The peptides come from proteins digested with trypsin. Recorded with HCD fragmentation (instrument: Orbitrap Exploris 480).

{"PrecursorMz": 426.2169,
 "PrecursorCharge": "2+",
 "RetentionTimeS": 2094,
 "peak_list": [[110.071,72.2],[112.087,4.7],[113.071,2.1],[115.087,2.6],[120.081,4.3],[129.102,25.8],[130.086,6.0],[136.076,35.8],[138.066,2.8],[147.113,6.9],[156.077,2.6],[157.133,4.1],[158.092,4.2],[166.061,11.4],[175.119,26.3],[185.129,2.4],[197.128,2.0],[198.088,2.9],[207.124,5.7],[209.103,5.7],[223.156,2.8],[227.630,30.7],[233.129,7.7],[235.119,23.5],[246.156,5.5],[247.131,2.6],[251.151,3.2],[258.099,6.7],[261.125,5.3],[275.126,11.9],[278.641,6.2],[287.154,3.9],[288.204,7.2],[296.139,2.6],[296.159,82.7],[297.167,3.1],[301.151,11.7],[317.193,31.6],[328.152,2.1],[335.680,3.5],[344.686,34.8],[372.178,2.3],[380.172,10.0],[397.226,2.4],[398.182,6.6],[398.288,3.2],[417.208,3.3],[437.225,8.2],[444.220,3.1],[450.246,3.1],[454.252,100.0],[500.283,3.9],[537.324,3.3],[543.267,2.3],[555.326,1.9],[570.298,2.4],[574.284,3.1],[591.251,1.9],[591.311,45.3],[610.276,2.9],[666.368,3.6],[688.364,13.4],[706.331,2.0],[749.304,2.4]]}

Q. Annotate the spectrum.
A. 175.12 [y1 +R] | 246.16 [y2 +A] | 317.19 [y3 +A] | 454.25 [y4 +H] | 227.63 [y4²⁺] | 591.31 [y5 +H] | 296.16 [y5²⁺] | 688.36 [y6 +P] | 344.69 [y6²⁺] | 261.13 [b2 +YP] | 398.18 [b3 +H] | 158.09 [y1-NH3] | 437.23 [y4-NH3] | 574.28 [y5-NH3] | 380.17 [b3-H2O] | 233.13 [a2] | 417.21 [p-H2O²⁺] | 207.12 [internal PH-CO] | 209.10 [internal HA] | 235.12 [internal PH] | 247.13 [internal HH-CO] | 275.13 [internal HH] | 372.18 [internal PHH] | 110.07 [imm. H] | 112.09 [imm. R-NH3] | 136.08 [imm. Y]

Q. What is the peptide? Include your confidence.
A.
1. YPHHAAR | 99%

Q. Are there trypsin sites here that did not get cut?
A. Zero missed sites.

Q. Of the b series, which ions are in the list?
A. b2 and b3.